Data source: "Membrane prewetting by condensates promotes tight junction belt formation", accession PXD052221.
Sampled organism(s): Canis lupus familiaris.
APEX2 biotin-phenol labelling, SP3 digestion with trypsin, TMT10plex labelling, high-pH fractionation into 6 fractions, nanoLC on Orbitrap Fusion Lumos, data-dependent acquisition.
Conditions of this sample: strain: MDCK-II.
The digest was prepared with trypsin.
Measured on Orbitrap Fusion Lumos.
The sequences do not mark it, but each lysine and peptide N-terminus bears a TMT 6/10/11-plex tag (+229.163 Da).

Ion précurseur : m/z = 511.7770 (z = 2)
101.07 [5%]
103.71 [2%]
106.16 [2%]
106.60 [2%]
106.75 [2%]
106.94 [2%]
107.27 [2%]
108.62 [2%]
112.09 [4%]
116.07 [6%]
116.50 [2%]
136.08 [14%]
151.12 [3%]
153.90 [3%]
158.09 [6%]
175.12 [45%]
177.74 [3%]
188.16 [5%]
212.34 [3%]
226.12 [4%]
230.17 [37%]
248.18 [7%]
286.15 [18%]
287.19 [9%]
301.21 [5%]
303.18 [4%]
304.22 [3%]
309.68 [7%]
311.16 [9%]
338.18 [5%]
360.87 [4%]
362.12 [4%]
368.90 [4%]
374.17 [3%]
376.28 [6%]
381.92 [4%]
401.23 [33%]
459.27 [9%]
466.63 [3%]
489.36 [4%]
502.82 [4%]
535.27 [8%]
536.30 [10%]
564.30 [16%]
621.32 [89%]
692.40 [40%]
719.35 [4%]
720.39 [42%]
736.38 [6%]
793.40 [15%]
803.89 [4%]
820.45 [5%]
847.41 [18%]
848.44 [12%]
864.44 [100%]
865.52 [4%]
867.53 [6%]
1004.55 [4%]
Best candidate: GNYGVQR (probable, 90%)
Monoisotopic mass: 1021.5508 Da | Cleavages seen: 6 of 6 | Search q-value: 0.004 | Source protein: Insulin-like growth factor-binding protein 7 (IGFBP7, A0A8I3P1V2) | Protein positions: 199-205 | Organism: Canis lupus | Measured neutral mass: 1021.539 Da
Fragment assignments:
101.07 → imm Q
112.09 → imm R-NH3
136.08 → imm Y
158.09 → y1-NH3
175.12 → y1
230.17 → whole tag
286.15 → y2-NH3
287.19 → b1
303.18 → y2
401.23 → b2
459.27 → y4
536.30 → a3
564.30 → b3
621.32 → b4
692.40 → a5
719.35 → y6-NH3
720.39 → b5
736.38 → y6
820.45 → a6
848.44 → b6